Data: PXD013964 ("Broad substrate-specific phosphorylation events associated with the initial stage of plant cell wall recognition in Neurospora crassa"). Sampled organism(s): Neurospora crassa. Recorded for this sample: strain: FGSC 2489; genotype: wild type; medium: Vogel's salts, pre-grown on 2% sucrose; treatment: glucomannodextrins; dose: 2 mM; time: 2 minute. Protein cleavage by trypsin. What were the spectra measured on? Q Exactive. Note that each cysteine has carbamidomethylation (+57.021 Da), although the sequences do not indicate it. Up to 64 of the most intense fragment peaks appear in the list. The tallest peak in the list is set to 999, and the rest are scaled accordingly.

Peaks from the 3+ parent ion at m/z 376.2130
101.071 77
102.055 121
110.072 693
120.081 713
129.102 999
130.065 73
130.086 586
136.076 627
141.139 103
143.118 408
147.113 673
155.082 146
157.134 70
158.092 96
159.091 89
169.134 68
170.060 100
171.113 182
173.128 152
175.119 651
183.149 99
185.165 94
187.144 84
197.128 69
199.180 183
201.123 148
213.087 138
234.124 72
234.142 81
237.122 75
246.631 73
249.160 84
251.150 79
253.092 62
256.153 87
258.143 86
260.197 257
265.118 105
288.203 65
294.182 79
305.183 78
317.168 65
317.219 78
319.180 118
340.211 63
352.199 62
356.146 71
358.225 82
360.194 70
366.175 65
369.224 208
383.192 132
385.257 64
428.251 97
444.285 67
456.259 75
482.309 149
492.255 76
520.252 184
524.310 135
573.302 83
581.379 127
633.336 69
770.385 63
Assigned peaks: y1 (147.113), y2 (260.197), b2 (155.082), b4 (383.192), b5 (520.252), b6 (633.336), b6^2 (317.168), y1-H2O (129.102), y1-NH3 (130.086), a5 (492.255), internal-IDH (366.175), H immonium (110.072), Y immonium (136.076)
Match: PGIDHLYAIK 0.99
Elemental formula: C53H83N13O14
Monoisotopic mass: 1125.6182 Da
Precursor mass error: -1.0 ppm
Backbone bonds with an ion: 6 of 9
Neutral mass: 1125.617 Da